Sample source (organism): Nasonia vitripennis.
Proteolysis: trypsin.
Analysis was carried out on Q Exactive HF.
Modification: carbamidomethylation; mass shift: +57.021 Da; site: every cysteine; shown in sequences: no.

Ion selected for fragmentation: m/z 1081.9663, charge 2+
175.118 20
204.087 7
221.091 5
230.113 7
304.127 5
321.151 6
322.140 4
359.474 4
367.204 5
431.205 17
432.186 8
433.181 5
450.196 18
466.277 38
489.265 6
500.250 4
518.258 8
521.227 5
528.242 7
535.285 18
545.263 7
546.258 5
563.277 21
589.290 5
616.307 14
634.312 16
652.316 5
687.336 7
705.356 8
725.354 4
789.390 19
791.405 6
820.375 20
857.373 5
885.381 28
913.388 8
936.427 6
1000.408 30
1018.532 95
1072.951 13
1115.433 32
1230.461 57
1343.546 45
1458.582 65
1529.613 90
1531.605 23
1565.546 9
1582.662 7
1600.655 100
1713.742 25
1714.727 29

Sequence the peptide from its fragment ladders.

Given a precursor m/z of 1081.9663 and a charge of 2+, the neutral mass equals 2161.918 Da.

In the y series, reading runs from the C-terminus and begins at water plus a proton (19.018):
y1 175.118: +156.100 = R
y3 466.277: +291.159 = possibly K + Y
y 725.354: +259.077 = a gap, left open
y 885.381: +160.027 = C(+57.02)
y 1000.408: +115.027 = D
y 1115.433: +115.025 = D
y 1230.461: +115.028 = D
y 1343.546: +113.085 = L/I
y 1458.582: +115.036 = D
y 1529.613: +71.031 = A
y 1600.655: +71.042 = A
y 1713.742: +113.087 = L/I
Whole peptide (MH+) minus the last y ion: 449.18 = a gap, left open

b series, N-terminal end first, starting from the mass of a proton (1.007):
b2 221.091: +220.084 = possibly G + Y
b3 322.140: +101.049 = T
b4 450.196: +128.056 = Q
b5 563.277: +113.081 = L/I
b6 634.312: +71.035 = A
b7 705.356: +71.044 = A
b8 820.375: +115.019 = D

The steps fix [gap 220.084]TQLAADLDDDC[gap 259.077][gap 291.159]R, where a mass stands for residues that they leave open. Each L may be isoleucine.

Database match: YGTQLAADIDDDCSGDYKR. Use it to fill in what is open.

- YG: calculated 220.085, observed 220.084
- SGD: calculated 259.080, observed 259.077
- YK: calculated 291.158, observed 291.159
Peptide mass: 2161.922 Da (calculated).

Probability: 99%
Annotation:
175.118  y1
466.277  y3
725.354  y6
885.381  y7
1000.408  y8
1115.433  y9
1230.461  y10
1343.546  y11
1458.582  y12
1529.613  y13
1600.655  y14
1713.742  y15
857.373  y15^2+
221.091  b2
322.140  b3
450.196  b4
563.277  b5
634.312  b6
705.356  b7
820.375  b8
304.127  b3-18
432.186  b4-18
545.263  b5-18
546.258  b5-17
616.307  b6-18
687.336  b7-18
535.285  a5
1072.951  p-18^2+
230.113  internal TQ